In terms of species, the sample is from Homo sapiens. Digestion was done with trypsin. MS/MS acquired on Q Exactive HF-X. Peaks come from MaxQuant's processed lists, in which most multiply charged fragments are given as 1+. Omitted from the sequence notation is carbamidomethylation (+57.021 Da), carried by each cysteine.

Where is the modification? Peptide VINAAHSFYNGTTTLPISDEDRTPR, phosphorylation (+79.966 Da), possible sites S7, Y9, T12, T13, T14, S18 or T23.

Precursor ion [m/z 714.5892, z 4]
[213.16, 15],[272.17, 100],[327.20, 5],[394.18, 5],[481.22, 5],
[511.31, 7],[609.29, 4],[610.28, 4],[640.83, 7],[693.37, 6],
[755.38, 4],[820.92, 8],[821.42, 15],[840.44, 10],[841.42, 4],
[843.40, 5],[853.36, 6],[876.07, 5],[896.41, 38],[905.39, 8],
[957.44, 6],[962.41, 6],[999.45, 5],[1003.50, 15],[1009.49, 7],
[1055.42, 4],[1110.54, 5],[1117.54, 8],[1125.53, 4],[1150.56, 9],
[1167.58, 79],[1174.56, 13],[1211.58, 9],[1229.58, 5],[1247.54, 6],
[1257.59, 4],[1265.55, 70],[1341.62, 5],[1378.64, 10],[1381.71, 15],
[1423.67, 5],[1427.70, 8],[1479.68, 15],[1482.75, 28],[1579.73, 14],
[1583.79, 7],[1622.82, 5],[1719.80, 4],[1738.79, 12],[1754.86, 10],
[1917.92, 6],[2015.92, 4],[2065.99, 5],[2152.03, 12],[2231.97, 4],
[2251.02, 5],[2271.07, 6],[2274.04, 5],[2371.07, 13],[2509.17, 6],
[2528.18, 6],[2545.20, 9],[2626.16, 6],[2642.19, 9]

It is T23, and not S18, that fits y4 at 609.29 and y6 at 853.36. The assignment to T23 agrees with y6 at 853.36, y8 at 1055.42 and y10 at 1265.55, while the assignment to T14 does not. Placement on T23 fits y6 at 853.36, y10 at 1265.55 and y12 at 1479.68; placement on T13 does not. The modification lies on T23, hence VINAAHSFYNGTTTLPISDEDRT[+79.9663]PR.

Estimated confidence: confident
Assignments: 213.16 -> b2; 272.17 -> y2; 327.20 -> b3; 394.18 -> int(NAAH); 511.31 -> y4-98; 609.29 -> y4; 640.83 -> y11-98(2+); 693.37 -> b7; 755.38 -> y6-98; 820.92 -> y15-98(2+); 821.42 -> y15-98(2+) M+1; 840.44 -> b8; 853.36 -> y6; 957.44 -> y8-98; 999.45 -> y17-18(2+); 1003.50 -> b9; 1055.42 -> y8; 1117.54 -> b10; 1125.53 -> y19(2+); 1167.58 -> y10-98; 1174.56 -> b11; 1229.58 -> y21(2+); 1247.54 -> y10-18; 1257.59 -> b12-18; 1265.55 -> y10; 1378.64 -> y11; 1381.71 -> y12-98; 1479.68 -> y12; 1482.75 -> y13-98; 1583.79 -> y14-98; 1738.79 -> y15; 1754.86 -> y16-98; 1917.92 -> y17-98; 2015.92 -> y17; 2152.03 -> y19-98; 2231.97 -> y19-18; 2545.20 -> y23-98; 2626.16 -> y23-17